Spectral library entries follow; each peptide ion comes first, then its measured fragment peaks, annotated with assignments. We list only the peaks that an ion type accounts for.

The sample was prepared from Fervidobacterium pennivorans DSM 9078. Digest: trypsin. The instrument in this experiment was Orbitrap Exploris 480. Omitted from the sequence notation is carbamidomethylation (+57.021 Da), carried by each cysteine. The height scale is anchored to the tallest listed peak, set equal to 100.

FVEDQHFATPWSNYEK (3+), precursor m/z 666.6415
120.081 100 imm F
129.102 18 y(1)-H2O+
130.086 5 y(1)-NH3+
136.076 9 imm Y
147.113 9 y(1)+
201.124 5 VE-CO internal
219.150 38 a(2)+
229.118 3 VE internal
245.077 5 ED internal
247.144 10 b(2)+
258.145 3 y(2)-H2O+
284.140 2 PW internal
376.188 10 b(3)+
439.217 3 y(3)+
462.214 3 y(7)++
510.196 4 EDQH internal
553.264 3 y(4)+
640.295 8 y(5)+
756.338 3 b(6)+
826.377 5 y(6)+
867.881 3 y(14)-NH3++
876.388 4 y(14)++
923.428 17 y(7)+
1024.479 5 y(8)+
1095.511 7 y(9)+
1242.584 5 y(10)+
Conf.: 0.99